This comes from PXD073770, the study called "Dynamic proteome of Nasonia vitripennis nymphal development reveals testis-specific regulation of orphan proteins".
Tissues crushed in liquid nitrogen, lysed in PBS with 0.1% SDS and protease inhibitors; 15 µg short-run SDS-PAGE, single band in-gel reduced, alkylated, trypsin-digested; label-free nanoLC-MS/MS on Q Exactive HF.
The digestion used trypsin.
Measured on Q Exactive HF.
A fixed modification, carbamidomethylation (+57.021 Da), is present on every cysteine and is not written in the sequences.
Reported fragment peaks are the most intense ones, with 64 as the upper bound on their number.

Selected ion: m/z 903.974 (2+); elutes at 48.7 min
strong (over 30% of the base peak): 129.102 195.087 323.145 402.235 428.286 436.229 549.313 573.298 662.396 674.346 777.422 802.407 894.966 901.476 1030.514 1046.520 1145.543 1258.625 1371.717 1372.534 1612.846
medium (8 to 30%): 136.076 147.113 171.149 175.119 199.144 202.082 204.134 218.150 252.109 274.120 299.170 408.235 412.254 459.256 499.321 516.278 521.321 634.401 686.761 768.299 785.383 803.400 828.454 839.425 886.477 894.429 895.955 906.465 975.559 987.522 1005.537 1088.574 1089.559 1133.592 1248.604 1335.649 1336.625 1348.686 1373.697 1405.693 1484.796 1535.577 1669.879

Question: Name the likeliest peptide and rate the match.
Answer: HGGALLIDEVQTGGGPTGK
Est. probability: 0.99
Other possibilities: none found

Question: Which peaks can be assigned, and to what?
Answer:
b6: 549.313
y12: 1145.543
b2: 195.087
y13: 1258.625
b5: 436.229
y14: 1371.717
precursor-H2O 2+: 894.966
b4: 323.145
b7: 662.396
y1-H2O: 129.102
y8: 674.346
y7: 573.298
y11: 1030.514
y9: 802.407
b8: 777.422
y10: 901.476
y4: 402.235
y17: 1612.846
y15: 1484.796
y5: 459.256
b10: 1005.537
y2: 204.134
b9: 906.465
y18: 1669.879
a6: 521.321
y6: 516.278
a5: 408.235
b11: 1133.592
b3: 252.109
b15: 1405.693
y1: 147.113
y9-NH3: 785.383
a7: 634.401
b10-H2O: 987.522
internal GGAL: 299.170
b14: 1348.686

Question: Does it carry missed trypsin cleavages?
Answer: No.

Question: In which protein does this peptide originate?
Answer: (S)-3-amino-2-methylpropionate transaminase (A0A7M7LMN5), residues 311 to 329.

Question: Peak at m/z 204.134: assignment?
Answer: m/z 204.134 is assigned as y2, that is, the last 2 residues (GK), charge 1+.

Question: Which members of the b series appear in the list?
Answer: b2, b3, b4, b5, b6, b7, b8, b9, b10, b11, b14 and b15.